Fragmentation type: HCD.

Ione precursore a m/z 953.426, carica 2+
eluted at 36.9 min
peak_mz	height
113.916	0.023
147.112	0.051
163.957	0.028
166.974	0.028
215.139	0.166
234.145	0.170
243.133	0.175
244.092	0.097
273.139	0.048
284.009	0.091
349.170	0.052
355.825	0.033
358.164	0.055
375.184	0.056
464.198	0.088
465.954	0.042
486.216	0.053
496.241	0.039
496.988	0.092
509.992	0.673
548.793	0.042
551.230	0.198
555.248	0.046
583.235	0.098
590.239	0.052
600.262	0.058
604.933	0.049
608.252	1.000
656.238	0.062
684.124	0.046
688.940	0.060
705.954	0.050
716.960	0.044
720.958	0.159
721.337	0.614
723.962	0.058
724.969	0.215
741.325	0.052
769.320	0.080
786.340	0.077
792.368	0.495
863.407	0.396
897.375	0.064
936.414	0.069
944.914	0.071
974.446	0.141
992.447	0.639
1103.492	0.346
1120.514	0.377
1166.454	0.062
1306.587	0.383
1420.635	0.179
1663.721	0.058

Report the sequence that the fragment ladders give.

At charge 2+, a precursor m/z of 953.426 gives a neutral mass of 1904.837 Da.

Starting from water plus a proton (19.018), the y series reads from the C-terminus:
y1 147.112: +128.094 = K
y2 234.145: +87.033 = S
y3 349.170: +115.025 = D
y4 464.198: +115.028 = D
y5 551.230: +87.032 = S
y6 608.252: +57.022 = G
y7 721.337: +113.085 = L/I
y8 792.368: +71.031 = A
y9 863.407: +71.039 = A
y10 992.447: +129.040 = E
y11 1120.514: +128.067 = Q
y12 1306.587: +186.073 = W
y13 1420.635: +114.048 = N
y15 1663.721: +243.086 = a gap consistent with D + Q, or E + N, or G + W
Remaining mass between the last y ion and MH+: 242.12 = a gap consistent with E + L/I, or K + N

b series read N-terminus first; origin at a proton (1.007):
b2 243.133: +242.126 = a gap consistent with E + L/I, or K + N
b3 358.164: +115.031 = D
b4 486.216: +128.052 = Q
b5 600.262: +114.046 = N
b6 786.340: +186.078 = W

That gives (242.126 Da)DQNWQEAALGSDDSK; these steps do not settle the rest. Each L may be isoleucine.

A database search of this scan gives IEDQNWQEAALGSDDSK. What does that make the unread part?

The gap of 242.126 is IE, calculated 242.127.
Calculated mass 1904.839 Da; observed 1904.837 Da.

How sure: very strong, 99%
Assigned peaks: [(608.252, "y6"), (992.447, "y10"), (721.337, "y7"), (792.368, "y8"), (863.407, "y9"), (1306.587, "y12"), (1120.514, "y11"), (1103.492, "y11-NH3"), (551.230, "y5"), (1420.635, "y13"), (243.133, "b2"), (234.145, "y2"), (215.139, "a2"), (974.446, "y10-H2O"), (583.235, "b5-NH3"), (244.092, "internal-DQ"), (464.198, "y4"), (769.320, "b6-NH3"), (786.340, "b6"), (944.914, "precursor-NH3(2+)"), (897.375, "b7-NH3"), (600.262, "b5"), (1663.721, "y15"), (358.164, "b3"), (486.216, "b4"), (349.170, "y3"), (590.239, "y6-H2O"), (147.112, "y1")]